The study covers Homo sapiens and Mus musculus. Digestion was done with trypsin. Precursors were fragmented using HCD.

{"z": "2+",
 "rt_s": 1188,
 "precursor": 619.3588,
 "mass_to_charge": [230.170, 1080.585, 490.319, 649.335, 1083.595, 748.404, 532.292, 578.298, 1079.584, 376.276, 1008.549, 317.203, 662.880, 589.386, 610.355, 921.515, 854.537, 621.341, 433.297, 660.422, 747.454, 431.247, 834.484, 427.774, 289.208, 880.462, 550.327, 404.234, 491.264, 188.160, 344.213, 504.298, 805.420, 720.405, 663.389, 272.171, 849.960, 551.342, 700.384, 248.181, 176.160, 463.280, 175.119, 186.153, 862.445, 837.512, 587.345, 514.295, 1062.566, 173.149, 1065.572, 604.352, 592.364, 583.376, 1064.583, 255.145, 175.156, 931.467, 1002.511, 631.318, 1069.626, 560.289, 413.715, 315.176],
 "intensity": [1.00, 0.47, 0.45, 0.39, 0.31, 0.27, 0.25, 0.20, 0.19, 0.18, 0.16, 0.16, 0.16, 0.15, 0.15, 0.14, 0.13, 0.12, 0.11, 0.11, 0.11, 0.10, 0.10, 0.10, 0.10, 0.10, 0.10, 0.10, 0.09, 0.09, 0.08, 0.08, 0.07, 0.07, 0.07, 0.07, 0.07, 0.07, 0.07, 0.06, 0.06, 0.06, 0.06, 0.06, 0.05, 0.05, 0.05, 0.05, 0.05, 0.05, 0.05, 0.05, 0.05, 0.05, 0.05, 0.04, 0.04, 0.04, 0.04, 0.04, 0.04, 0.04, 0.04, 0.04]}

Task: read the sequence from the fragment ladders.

The precursor appears at m/z 619.3588 with charge 2+; its neutral mass is 1236.703 Da.

From the C-terminus, the y series, with water plus one proton (19.018) as its origin:
y1 376.276: +357.258 = K(+229.16)
y2 433.297: +57.021 = G
y3 490.319: +57.022 = G
y4 589.386: +99.067 = V
y5 660.422: +71.036 = A
y6 747.454: +87.032 = S
y7 834.484: +87.030 = S
y8 921.515: +87.031 = S
Last y -> MH+ (whole peptide): 316.20 = S with the terminal +229.16

Stepping through the b ions from the N-terminus, beginning from a proton (1.007):
b1 317.203: +316.196 = S with the terminal +229.16
b2 404.234: +87.031 = S
b3 491.264: +87.030 = S
b4 578.298: +87.034 = S
b5 649.335: +71.037 = A
b6 748.404: +99.069 = V
b7 805.420: +57.016 = G
b8 862.445: +57.025 = G
Remaining mass between the last b ion and MH+ - H2O: 357.25 = K(+229.16)

Peptide matched to the spectrum: [TMT6plex]-SSSSAVGGK[TMT6plex], computed mass 1236.708 Da.

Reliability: firm
Peak assignments: {"376.276": "y1", "433.297": "y2", "490.319": "y3", "589.386": "y4", "660.422": "y5", "747.454": "y6", "834.484": "y7", "921.515": "y8", "317.203": "b1", "404.234": "b2", "491.264": "b3", "578.298": "b4", "649.335": "b5", "748.404": "b6", "805.420": "b7", "862.445": "b8", "560.289": "b4-18", "631.318": "b5-18", "289.208": "a1", "621.341": "a5", "720.405": "a6", "610.355": "parent-18(2+)", "230.170": "tag ion"}